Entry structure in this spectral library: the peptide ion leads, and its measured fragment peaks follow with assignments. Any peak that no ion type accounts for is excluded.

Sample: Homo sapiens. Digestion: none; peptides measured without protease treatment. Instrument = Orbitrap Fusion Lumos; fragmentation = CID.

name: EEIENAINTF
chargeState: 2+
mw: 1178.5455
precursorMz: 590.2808
mz: [267.134, 354.165, 363.166, 381.177, 476.250, 483.210, 494.261, 501.220, 547.288, 565.300, 661.332, 668.288, 679.341, 686.299, 782.358, 790.371, 799.384, 808.390, 913.424, 1014.474]
intensity: [10, 23, 22, 63, 10, 10, 37, 12, 18, 9, 21, 10, 11, 41, 24, 20, 100, 9, 21, 31]
ann: ["y2", "b3-H2O", "y3-H2O", "y3", "y4-H2O", "b4-H2O", "y4", "b4", "y5-H2O", "y5", "y6-H2O", "b6-H2O", "y6", "b6", "b7-NH3", "y7-H2O", "b7", "y7", "b8", "b9"]
ID confidence: very strong

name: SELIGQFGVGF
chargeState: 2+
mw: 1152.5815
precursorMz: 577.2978
mz: [223.107, 330.167, 379.197, 443.249, 526.266, 628.329, 711.345, 775.399, 931.490]
intensity: [10, 8, 8, 54, 98, 100, 76, 25, 19]
ann: ["y2", "b3", "y4", "b4", "y5", "b6", "y7", "b7", "b9"]
ID confidence: very strong